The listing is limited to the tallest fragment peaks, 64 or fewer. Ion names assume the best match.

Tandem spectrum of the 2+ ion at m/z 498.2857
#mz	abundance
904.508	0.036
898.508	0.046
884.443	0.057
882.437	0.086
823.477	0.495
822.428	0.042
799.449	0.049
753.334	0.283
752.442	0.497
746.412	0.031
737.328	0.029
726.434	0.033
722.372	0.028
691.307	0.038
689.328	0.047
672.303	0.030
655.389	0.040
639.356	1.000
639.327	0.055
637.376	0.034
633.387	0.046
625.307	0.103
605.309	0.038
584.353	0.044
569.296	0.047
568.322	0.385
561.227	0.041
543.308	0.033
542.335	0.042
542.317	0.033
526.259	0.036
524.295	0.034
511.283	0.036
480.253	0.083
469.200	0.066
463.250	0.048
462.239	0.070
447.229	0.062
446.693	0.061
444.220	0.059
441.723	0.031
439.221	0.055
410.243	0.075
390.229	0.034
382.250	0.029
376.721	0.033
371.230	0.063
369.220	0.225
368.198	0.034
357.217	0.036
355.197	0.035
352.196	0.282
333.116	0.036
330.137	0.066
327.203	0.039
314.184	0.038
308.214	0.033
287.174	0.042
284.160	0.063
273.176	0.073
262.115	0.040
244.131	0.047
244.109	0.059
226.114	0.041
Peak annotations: 369.22 y_3 +PRP, 568.32 y_5 +AQ, 639.36 y_6 +A, 752.44 y_7 +L, 376.72 y_7++, 823.48 y_8 +A, 244.13 b_3 +TAA, 357.22 b_4 +L, 352.20 y_3-NH3, 480.25 y_4-NH3, 226.11 b_3-H2O, 410.24 b_5-H2O, 327.20 internal AALA
Peptide matches:
1. TAALAAQPRP 0.99
Elemental formula: C43H74N14O13
Mass error: +0.9 ppm
Intensity explained: 56%
Bond coverage: 5 of 9
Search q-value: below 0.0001
Organism: Caulobacter vibrioides

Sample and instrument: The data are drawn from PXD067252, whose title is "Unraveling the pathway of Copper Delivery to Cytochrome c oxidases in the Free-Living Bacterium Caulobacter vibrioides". The sample material stems from Caulobacter vibrioides NA1000. Experimental condition: strain: NA1000; material: whole cells. Enzyme used for proteolysis: trypsin. Data acquired on timsTOF Pro.